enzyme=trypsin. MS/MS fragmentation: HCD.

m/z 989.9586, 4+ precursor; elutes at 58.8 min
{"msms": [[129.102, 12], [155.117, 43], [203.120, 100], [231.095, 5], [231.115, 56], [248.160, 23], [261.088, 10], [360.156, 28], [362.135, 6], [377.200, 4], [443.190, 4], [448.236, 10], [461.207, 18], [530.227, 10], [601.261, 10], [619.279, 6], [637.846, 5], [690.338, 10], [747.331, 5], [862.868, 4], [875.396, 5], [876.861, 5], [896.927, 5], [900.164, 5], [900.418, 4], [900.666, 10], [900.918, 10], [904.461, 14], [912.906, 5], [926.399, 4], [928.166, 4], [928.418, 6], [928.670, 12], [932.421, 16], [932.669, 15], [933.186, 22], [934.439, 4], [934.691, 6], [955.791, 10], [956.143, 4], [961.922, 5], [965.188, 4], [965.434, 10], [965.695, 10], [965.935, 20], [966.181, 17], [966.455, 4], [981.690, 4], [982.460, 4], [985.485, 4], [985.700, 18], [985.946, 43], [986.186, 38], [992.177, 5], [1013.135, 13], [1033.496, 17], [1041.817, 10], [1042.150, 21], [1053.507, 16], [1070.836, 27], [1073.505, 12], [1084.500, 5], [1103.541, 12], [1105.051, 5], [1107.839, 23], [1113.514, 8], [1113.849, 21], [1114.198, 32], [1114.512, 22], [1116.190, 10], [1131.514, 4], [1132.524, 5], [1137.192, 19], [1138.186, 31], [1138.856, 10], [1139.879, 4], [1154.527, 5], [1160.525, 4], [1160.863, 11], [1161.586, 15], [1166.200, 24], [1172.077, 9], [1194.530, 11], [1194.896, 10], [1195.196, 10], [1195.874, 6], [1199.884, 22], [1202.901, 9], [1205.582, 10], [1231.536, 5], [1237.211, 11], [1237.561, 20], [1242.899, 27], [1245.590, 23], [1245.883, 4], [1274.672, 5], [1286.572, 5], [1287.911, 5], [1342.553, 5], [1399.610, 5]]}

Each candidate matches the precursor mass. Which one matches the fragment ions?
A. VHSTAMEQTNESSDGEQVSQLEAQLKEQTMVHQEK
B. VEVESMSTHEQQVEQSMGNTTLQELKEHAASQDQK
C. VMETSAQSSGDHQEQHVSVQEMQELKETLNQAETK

Answer: C
The matched b and y ions number 3 for A, 2 for B and 25 for C.

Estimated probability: 99%
Fragment assignments:
248.160	y2
377.200	y3
448.236	y4
690.338	y6
904.461	y8
1033.496	y9
1161.586	y10
1274.672	y11
637.846	y11^2+
1053.507	y18^2+
1041.817	y27^3+
1070.836	y28^3+
1113.514	y29^3+
1137.192	y30^3+
1166.200	y31^3+
1199.884	y32^3+
900.164	y32^4+
1242.899	y33^3+
932.421	y33^4+
1286.572	y34^3+
965.188	y34^4+
231.115	b2
360.156	b3
461.207	b4
619.279	b6
747.331	b7
876.861	b16^2+
926.399	b17^2+
1237.211	b33^3+
129.102	y1-18
443.190	b4-18
530.227	b5-18
601.261	b6-18
203.120	a2
985.700	precursor-17^4+
362.135	int MET
900.418	y32^4+ isotope
900.666	y32^4+ 2nd isotope
900.918	y32^4+ 3rd isotope
932.669	y33^4+ isotope
965.434	y34^4+ isotope
985.946	precursor-17^4+ isotope
1042.150	y27^3+ isotope
1113.849	y29^3+ isotope